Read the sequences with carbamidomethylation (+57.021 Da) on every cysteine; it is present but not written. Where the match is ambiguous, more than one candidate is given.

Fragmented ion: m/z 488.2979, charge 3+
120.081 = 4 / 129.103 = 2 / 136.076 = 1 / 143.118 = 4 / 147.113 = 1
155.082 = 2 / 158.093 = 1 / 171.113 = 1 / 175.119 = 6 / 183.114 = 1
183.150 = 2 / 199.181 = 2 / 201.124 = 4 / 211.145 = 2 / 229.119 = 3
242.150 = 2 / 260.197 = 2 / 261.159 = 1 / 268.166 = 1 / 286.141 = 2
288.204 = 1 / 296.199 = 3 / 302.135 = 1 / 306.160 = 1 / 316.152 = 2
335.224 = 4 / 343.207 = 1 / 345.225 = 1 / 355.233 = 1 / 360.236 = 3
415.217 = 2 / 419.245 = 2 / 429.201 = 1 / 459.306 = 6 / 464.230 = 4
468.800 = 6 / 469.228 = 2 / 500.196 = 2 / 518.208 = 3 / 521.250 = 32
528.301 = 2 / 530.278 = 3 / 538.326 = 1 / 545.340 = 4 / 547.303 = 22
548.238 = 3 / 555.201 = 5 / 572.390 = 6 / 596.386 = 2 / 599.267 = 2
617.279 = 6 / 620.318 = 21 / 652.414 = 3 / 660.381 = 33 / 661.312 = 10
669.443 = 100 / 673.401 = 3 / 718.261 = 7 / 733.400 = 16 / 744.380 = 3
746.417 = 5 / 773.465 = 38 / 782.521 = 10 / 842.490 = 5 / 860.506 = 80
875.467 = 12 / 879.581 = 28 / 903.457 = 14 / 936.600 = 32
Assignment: GLLDGAGPLPLVGKR (prob. 0.99)
Chemical formula: C66H115N19O18 | Calculated monoisotopic mass: 1461.8667 Da | Backbone bonds with an ion: 9 of 14 | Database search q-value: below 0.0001 | Neutral mass: 1461.872 Da | Order taken from the database: G1-L2, L3-A6, G13-K14
Ions assigned: 175.119 y1+ | 360.236 y3+ | 459.306 y4+ | 572.390 y5+ | 669.443 y6+ | 335.224 y6++ | 782.521 y7+ | 879.581 y8+ | 936.600 y9+ | 468.800 y9++ | 171.113 b2+ | 158.093 y1-NH3+ | 343.207 y3-NH3+ | 652.414 y6-NH3+ | 143.118 a2+ | 268.166 GPL internal | 286.141 LDG internal
Further peaks fit a co-eluting peptide: SDLSDVILVGGMTR/3 at m/z 488.26, with 316.152 b3+ | 464.230 y4+ | 518.208 b5+ | 521.250 y5+ | 617.279 b6+ | 620.318 y6+ | 733.400 y7+

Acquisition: The study's record names Homo sapiens and Toxoplasma gondii RH. Experimental condition: strain: RH AP2XII-1 mAID / AP2XI-2 mAID; material: infected human foreskin fibroblast cells; genotype: AP2XII-1 and AP2XI-2 conditional double knockdown (auxin-inducible degron); treatment: indole-3-acetic acid (AP2 depletion); time: 48 h; medium: DMEM with 10% fetal bovine serum. Digestion was done with trypsin. MS instrument: Q Exactive HF.